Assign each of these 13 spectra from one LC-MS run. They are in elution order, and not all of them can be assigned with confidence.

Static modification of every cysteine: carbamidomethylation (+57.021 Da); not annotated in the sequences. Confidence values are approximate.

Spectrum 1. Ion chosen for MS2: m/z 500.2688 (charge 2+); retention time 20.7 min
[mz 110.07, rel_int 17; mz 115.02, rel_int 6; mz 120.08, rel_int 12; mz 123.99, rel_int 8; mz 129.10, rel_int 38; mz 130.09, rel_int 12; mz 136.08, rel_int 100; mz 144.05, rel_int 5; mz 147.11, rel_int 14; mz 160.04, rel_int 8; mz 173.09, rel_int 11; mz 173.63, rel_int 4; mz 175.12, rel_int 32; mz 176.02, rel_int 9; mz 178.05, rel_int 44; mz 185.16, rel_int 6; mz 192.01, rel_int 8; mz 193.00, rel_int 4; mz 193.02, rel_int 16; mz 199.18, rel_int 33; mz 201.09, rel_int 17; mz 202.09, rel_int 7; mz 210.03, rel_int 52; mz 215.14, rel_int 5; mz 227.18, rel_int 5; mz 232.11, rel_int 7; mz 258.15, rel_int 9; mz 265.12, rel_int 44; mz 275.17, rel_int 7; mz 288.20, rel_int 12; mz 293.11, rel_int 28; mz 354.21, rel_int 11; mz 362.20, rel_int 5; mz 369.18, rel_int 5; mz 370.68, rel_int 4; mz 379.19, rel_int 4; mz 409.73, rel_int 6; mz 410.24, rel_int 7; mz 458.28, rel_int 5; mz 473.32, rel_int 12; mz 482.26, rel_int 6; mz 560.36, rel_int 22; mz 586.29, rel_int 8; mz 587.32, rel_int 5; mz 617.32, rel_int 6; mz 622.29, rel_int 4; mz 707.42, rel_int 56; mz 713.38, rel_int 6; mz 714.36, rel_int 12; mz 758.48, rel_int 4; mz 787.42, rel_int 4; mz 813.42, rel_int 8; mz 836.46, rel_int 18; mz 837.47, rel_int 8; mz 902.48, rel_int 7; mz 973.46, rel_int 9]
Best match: YEFSGLKR (0.85)
Mass error: +4.5 ppm | Order not fixed by the main ion series: G5-K7
What each peak is: [(120.08, "imm. F"), (136.08, "imm. Y"), (175.12, "y1"), (258.15, "int. SGL"), (265.12, "a2"), (293.11, "b2"), (354.21, "y6²⁺"), (409.73, "y7-H2O²⁺"), (473.32, "y4"), (560.36, "y5"), (707.42, "y6"), (836.46, "y7")]
Apparently also in the isolation window: LIAEVCVQSHSQK (3+), giving y1 147.11, b2 227.18, y2 275.17, y3 362.20, y5 586.29, y7 813.42, y8 973.46

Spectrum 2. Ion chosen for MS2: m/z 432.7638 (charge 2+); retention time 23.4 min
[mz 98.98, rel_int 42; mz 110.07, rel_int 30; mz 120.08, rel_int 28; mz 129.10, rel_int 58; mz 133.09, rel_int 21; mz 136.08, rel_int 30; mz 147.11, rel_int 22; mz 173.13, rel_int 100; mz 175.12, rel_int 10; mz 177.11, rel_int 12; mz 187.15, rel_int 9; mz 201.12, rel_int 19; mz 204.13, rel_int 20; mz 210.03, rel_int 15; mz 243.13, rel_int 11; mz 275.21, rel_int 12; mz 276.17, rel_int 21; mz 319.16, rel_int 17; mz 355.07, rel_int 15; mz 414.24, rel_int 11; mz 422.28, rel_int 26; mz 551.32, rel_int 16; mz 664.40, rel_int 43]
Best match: SLLEFKK (0.95)
Mass error: +1.6 ppm | Order not fixed by the main ion series: S1-L2
What each peak is: [(120.08, "imm. F"), (129.10, "y1-H2O"), (147.11, "y1"), (173.13, "a2"), (201.12, "b2"), (243.13, "int. LE"), (275.21, "y2"), (276.17, "int. FK"), (422.28, "y3"), (551.32, "y4"), (664.40, "y5")]

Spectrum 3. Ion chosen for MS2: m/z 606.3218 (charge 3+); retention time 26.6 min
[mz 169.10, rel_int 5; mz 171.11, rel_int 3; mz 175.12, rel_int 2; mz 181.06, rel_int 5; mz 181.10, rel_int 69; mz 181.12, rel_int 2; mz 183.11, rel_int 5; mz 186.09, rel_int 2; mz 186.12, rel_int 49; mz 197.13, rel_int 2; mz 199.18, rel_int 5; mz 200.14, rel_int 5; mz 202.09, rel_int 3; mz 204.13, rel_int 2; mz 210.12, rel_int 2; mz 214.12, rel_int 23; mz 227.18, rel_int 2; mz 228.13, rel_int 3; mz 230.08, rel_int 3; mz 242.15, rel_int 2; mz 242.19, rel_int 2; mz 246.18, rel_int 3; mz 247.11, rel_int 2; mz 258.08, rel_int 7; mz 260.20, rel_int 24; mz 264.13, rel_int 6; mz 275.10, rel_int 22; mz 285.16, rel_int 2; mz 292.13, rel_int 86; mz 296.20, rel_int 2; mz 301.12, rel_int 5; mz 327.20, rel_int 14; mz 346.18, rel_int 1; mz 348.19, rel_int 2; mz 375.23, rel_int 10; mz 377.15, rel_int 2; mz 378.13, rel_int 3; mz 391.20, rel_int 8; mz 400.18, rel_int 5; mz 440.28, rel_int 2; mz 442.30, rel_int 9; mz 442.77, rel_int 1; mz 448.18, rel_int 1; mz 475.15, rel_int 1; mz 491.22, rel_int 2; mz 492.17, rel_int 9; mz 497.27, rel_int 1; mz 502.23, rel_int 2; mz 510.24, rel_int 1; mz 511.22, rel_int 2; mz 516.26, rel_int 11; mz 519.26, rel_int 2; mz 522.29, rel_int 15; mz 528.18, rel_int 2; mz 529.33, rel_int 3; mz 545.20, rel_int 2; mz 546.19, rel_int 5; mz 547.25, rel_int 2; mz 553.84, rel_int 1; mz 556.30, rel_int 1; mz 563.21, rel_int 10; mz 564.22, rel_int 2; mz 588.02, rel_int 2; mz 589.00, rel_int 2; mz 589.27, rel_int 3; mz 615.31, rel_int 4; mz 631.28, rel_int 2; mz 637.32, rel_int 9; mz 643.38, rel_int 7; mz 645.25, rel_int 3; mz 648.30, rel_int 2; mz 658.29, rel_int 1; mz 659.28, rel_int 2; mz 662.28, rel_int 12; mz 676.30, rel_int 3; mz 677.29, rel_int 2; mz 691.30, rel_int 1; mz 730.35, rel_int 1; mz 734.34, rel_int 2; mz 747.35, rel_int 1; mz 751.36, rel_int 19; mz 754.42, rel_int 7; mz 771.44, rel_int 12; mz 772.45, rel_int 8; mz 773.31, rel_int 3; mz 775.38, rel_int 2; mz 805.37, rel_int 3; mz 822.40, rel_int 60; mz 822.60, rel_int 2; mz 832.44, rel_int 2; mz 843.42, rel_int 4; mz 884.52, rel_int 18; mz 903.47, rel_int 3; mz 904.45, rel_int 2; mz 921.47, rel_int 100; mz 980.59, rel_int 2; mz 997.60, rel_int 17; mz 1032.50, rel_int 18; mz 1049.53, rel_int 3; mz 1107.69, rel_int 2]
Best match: YCAVYYIIQIHFVK (0.55)
What each peak is: [(197.13, "y3²⁺"), (246.18, "y2"), (442.77, "y7²⁺"), (643.38, "y5"), (754.42, "y6-NH3"), (771.44, "y6"), (884.52, "y7"), (980.59, "y8-NH3"), (997.60, "y8")]

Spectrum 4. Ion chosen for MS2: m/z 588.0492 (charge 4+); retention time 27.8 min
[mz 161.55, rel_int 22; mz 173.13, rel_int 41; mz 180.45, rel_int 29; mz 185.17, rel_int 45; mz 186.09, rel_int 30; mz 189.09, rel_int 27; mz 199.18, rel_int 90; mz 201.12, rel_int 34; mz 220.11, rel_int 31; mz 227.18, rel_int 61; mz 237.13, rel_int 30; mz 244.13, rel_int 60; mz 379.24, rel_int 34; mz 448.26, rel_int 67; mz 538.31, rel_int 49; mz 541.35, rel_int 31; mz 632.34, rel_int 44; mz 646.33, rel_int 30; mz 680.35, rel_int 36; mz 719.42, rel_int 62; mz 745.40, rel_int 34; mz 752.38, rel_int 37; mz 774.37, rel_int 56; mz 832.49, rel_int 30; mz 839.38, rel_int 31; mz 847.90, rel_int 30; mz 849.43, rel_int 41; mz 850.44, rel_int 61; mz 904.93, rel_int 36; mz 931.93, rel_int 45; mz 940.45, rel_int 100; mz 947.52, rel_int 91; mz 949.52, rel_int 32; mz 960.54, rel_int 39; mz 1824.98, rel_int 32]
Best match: unassigned

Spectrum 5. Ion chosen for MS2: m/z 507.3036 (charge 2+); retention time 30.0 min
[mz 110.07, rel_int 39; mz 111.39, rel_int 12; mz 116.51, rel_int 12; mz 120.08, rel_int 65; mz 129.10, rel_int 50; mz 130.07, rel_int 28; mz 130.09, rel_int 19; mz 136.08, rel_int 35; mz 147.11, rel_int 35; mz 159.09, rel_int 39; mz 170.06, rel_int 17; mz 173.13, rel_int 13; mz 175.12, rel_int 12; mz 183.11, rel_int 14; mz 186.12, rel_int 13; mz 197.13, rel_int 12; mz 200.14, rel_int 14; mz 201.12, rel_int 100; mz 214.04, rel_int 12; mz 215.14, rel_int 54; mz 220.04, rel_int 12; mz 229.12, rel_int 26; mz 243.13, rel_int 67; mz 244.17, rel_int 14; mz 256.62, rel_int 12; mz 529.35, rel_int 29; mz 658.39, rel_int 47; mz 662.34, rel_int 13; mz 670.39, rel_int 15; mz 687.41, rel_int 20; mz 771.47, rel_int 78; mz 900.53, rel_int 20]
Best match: unknown

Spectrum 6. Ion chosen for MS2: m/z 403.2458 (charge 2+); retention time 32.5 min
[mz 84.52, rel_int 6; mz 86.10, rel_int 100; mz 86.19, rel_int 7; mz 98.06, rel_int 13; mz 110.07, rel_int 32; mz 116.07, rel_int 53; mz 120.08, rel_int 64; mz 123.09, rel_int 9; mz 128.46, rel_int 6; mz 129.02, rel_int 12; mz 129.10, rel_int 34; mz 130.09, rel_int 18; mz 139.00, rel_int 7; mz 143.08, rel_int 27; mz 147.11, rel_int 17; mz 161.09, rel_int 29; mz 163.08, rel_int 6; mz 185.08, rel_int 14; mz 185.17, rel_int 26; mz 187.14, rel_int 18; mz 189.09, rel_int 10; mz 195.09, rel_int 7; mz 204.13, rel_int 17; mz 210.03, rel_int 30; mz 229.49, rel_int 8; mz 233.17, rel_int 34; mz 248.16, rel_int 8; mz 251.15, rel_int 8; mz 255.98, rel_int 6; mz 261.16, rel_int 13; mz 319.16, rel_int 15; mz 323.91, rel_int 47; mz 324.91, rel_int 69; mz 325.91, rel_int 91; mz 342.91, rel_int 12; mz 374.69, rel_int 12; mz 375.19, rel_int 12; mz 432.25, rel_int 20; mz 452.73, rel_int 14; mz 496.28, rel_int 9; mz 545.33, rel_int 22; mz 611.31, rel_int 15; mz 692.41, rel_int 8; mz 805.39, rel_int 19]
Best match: FLLEVGK (0.45)
What each peak is: [(86.10, "imm. L/I"), (120.08, "imm. F"), (129.10, "y1-H2O"), (130.09, "y1-NH3"), (147.11, "y1"), (204.13, "y2"), (233.17, "a2"), (261.16, "b2"), (432.25, "y4"), (545.33, "y5")]

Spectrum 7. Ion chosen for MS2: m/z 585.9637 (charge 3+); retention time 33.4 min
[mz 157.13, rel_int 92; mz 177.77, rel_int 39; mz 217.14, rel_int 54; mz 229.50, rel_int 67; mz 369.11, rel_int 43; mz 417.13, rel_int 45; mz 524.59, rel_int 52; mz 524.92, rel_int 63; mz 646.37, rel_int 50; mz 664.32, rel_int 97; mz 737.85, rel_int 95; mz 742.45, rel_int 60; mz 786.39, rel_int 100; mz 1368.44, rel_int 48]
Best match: IAPFNFFREETQEK (0.60)
What each peak is: [(157.13, "a2"), (524.59, "y12³⁺"), (524.92, "y12³⁺ M+1"), (664.32, "y10²⁺"), (737.85, "y11²⁺"), (786.39, "y12²⁺")]

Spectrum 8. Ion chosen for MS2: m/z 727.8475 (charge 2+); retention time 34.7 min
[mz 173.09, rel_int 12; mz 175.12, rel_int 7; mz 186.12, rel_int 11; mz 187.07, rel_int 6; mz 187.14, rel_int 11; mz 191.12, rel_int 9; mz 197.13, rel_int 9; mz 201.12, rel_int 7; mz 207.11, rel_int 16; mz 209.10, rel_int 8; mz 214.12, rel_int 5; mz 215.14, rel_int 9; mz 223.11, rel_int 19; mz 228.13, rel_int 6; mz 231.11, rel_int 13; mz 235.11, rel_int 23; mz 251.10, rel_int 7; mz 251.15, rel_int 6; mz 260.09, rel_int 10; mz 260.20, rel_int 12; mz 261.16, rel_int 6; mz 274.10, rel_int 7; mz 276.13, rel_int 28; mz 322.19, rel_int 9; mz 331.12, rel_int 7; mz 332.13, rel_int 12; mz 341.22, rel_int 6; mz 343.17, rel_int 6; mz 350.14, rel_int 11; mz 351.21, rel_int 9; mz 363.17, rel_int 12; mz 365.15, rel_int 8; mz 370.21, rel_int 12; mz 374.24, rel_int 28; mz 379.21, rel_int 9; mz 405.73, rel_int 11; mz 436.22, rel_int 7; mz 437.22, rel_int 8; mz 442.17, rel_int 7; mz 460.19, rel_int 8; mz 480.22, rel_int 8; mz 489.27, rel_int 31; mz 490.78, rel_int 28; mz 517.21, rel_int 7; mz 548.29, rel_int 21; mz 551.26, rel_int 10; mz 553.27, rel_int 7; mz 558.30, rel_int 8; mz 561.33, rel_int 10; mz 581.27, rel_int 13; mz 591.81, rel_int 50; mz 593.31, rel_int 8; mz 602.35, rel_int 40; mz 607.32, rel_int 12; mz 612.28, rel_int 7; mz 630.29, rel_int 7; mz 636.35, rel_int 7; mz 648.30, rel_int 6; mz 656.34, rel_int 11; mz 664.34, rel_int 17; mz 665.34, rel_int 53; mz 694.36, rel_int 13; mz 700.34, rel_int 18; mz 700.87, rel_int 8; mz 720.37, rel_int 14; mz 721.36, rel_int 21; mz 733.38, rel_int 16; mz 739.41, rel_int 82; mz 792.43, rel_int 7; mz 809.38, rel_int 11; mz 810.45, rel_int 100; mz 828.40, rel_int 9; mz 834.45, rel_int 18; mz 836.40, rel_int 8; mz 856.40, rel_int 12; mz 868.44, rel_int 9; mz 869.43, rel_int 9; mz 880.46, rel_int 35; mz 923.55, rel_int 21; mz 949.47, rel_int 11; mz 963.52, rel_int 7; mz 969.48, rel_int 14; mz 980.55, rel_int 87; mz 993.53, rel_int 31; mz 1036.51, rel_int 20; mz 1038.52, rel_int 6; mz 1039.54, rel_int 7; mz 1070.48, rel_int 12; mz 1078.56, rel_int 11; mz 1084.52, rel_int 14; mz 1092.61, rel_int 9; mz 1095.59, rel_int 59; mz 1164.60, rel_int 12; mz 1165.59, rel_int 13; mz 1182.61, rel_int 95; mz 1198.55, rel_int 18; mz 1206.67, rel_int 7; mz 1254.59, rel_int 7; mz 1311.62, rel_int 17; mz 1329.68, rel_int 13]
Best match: EASEGIFYFYTK (0.45)
What each peak is: [(173.09, "a2"), (558.30, "y4"), (721.36, "y5"), (868.44, "y6"), (963.52, "y7-H2O"), (1038.52, "y8"), (1254.59, "y10")]

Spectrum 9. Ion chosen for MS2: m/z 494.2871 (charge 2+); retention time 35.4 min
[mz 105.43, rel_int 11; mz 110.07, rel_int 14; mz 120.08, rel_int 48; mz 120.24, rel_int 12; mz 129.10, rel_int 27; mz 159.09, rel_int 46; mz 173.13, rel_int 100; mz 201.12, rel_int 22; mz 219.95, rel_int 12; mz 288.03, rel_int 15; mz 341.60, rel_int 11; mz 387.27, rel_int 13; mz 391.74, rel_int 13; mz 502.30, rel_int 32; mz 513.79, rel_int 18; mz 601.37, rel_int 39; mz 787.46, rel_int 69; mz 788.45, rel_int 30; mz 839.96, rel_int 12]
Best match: SIWVDVLR (0.85)
Mass error: +4.8 ppm | Order not fixed by the main ion series: S1-I2, V6-R8
What each peak is: [(159.09, "imm. W"), (173.13, "a2"), (201.12, "b2"), (387.27, "y3"), (502.30, "y4"), (601.37, "y5"), (787.46, "y6")]

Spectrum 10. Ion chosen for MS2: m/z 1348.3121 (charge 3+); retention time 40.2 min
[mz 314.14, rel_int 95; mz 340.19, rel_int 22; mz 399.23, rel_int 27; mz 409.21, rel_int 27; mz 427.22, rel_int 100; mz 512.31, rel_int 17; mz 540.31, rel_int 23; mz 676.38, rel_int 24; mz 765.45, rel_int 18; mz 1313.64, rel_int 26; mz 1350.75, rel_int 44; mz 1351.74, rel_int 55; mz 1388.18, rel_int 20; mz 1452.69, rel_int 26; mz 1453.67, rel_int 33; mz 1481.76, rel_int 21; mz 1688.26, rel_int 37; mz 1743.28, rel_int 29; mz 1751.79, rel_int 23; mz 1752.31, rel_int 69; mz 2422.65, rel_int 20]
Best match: unassigned

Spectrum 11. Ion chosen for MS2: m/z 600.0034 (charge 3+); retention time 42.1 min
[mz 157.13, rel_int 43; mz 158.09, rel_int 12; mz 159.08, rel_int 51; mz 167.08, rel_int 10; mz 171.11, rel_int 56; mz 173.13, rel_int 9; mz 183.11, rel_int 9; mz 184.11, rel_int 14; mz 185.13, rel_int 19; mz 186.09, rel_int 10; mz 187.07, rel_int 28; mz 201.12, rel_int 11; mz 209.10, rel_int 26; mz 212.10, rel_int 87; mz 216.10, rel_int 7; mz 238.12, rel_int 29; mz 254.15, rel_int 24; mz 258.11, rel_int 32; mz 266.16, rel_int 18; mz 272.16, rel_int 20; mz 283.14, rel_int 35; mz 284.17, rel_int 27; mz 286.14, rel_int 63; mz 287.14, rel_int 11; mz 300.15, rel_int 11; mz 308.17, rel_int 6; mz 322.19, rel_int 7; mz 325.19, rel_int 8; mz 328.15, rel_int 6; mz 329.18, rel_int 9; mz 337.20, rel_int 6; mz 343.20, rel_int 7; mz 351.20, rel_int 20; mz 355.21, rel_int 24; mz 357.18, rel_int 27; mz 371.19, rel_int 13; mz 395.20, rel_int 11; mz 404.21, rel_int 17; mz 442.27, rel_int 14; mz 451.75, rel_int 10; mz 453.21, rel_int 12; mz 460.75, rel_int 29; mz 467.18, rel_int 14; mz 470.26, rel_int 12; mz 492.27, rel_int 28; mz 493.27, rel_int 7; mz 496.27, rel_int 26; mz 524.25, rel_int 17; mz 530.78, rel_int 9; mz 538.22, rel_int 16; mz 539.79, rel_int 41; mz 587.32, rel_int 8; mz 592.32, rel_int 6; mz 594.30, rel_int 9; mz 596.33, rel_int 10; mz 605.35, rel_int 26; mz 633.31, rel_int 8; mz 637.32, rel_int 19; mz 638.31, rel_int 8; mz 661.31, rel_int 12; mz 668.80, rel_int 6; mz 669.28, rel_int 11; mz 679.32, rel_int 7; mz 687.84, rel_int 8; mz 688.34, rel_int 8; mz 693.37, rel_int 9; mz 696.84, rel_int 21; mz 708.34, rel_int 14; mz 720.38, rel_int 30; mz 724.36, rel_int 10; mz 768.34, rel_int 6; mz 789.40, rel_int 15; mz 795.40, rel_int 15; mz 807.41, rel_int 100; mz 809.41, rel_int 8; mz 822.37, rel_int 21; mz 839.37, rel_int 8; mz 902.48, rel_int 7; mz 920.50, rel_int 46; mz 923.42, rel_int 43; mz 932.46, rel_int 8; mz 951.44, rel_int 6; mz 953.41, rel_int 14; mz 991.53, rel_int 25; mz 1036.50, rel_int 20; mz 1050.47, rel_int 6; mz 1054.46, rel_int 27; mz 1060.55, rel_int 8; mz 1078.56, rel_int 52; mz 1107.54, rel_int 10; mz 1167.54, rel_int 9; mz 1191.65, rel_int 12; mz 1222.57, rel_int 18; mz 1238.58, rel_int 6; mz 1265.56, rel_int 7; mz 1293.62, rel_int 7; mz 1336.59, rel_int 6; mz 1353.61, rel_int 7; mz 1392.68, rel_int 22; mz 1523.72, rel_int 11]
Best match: unidentified
Seems to contain ions of: VADALTNAVAHVDDMPNALSALSDLHAHK (5+), giving b2 171.11, y2 284.17, b3 286.14, y3 355.21, b4 357.18, b5 470.26, y4 492.27, y5 605.35, y6 720.38, y7 807.41, y8 920.50, y9 991.53, y10 1078.56, y11 1191.65, b14 1392.68, b15 1523.72

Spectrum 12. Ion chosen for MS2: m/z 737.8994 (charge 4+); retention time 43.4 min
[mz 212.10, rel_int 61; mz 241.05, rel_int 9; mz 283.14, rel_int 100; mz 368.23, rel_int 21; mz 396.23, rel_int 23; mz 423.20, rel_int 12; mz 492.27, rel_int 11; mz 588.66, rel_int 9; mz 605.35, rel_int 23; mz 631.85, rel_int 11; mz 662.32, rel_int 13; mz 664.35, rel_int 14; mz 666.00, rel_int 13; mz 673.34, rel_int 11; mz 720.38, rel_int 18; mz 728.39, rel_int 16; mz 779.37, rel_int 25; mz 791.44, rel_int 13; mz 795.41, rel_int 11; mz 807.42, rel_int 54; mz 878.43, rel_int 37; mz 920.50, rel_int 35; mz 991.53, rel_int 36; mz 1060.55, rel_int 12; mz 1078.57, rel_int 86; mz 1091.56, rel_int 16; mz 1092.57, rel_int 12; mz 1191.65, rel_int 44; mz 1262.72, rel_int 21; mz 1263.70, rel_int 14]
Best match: none found

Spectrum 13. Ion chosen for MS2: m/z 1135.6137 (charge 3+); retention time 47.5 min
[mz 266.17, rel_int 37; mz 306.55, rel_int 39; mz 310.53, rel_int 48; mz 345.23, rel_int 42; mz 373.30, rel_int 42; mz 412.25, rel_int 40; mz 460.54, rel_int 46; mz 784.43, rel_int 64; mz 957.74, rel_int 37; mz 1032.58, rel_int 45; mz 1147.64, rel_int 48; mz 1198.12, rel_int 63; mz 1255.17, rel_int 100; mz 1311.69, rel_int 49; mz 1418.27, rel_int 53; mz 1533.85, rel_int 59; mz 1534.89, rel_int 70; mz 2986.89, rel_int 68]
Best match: ILESGANVILTTQGIDDMPLKYFVEAGAIAVR (0.60)
What each peak is: [(345.23, "y3"), (784.43, "b8"), (1032.58, "y10"), (1198.12, "y22²⁺"), (1533.85, "y14")]

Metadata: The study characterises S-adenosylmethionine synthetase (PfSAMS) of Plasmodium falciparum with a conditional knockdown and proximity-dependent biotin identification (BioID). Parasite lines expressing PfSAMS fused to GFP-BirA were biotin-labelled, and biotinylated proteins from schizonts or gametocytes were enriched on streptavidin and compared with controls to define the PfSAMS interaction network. Experimental condition: organism: Plasmodium falciparum; strain: NF54; extract: streptavidin pull-down of biotinylated proteins; method: nanoLC-MS/MS Orbitrap Exploris 480 DDA positive mode. Proteins were cut into peptides with trypsin. The method of fragmentation was HCD.